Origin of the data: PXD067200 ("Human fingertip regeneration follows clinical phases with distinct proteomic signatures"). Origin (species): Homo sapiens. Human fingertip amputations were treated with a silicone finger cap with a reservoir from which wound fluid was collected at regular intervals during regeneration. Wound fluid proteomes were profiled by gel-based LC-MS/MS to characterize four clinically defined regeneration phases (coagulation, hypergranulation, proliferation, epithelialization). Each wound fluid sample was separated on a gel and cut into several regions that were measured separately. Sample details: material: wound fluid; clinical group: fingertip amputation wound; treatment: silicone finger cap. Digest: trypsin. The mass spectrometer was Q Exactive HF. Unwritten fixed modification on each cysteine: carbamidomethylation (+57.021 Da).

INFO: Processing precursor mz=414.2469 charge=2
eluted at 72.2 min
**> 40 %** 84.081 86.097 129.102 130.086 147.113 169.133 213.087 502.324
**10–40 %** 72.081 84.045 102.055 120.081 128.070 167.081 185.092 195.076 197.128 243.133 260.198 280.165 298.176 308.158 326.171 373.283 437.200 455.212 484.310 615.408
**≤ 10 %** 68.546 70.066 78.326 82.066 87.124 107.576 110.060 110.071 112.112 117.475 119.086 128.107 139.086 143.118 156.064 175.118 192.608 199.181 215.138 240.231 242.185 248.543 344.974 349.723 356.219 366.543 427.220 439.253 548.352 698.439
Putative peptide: (pyro)-QTIELLK
Confidence: low, 50%
Not ruled out: (pyro)-QTLEILK (low, 50%)
Labelled peaks, taking the likeliest candidate: 86.097: immonium L/I, 147.113: y_1, 213.087: b_2, 130.086: y_1-NH3, 502.324: y_4, 129.102: y_1-H2O, 84.081: immonium K-NH3, 195.076: b_2-H2O, 260.198: y_2, 102.055: immonium E, 455.212: b_4, 326.171: b_3, 185.092: a_2, 373.283: y_3, 308.158: b_3-H2O, 243.133: internal IE, 84.045: a_1, 484.310: y_4-H2O, 197.128: internal TI-H2O, 298.176: a_3, 615.408: y_5, 437.200: b_4-H2O, 349.723: y_6-H2O++, 242.185: y_2-H2O, 215.138: internal TI, 356.219: internal IEL, 698.439: y_6-H2O, 427.220: a_4